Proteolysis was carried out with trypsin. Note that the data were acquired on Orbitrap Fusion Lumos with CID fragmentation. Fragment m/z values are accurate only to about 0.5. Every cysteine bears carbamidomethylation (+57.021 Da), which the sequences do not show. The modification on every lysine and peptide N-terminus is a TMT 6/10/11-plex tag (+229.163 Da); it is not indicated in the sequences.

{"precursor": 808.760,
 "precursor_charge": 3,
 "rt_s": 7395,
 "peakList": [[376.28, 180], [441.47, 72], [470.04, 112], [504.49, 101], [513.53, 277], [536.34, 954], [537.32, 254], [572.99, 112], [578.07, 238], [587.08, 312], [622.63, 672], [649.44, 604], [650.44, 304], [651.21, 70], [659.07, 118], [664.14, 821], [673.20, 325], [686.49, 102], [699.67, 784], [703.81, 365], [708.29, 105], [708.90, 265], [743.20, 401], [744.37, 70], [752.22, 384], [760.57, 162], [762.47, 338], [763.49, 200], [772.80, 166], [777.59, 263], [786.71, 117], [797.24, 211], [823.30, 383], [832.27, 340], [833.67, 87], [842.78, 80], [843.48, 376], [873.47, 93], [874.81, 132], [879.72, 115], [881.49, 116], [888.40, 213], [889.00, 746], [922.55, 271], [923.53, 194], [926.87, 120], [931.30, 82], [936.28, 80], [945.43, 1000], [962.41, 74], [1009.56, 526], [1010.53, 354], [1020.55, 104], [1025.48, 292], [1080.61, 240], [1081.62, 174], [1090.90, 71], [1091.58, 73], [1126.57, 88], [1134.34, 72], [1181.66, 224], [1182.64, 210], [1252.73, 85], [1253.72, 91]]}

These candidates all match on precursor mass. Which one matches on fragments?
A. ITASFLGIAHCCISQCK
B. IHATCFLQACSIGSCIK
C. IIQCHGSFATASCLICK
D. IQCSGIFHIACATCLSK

IIQCHGSFATASCLICK (C).

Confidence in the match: 0.99
Matched peaks: 376.28 [y_1] | 441.47 [b_5^2] | 470.04 [b_6^2] | 513.53 [b_7^2] | 536.34 [y_2] | 537.32 [y_2 M+1] | 578.07 [b_8-18^2] | 587.08 [b_8^2] | 622.63 [b_9^2] | 649.44 [y_3] | 650.44 [y_3 M+1] | 673.20 [b_10^2] | 708.29 [b_11^2] | 752.22 [b_12^2] | 762.47 [y_4] | 763.49 [y_4 M+1] | 772.80 [y_12^2] | 832.27 [b_13^2] | 881.49 [b_5] | 888.40 [b_14^2] | 922.55 [y_5] | 923.53 [y_5 M+1] | 945.43 [b_15^2] | 1009.56 [y_6] | 1010.53 [y_6 M+1] | 1025.48 [b_7 or b_16^2] | 1080.61 [y_7] | 1081.62 [y_7 M+1] | 1181.66 [y_8] | 1182.64 [y_8 M+1] | 1252.73 [y_9]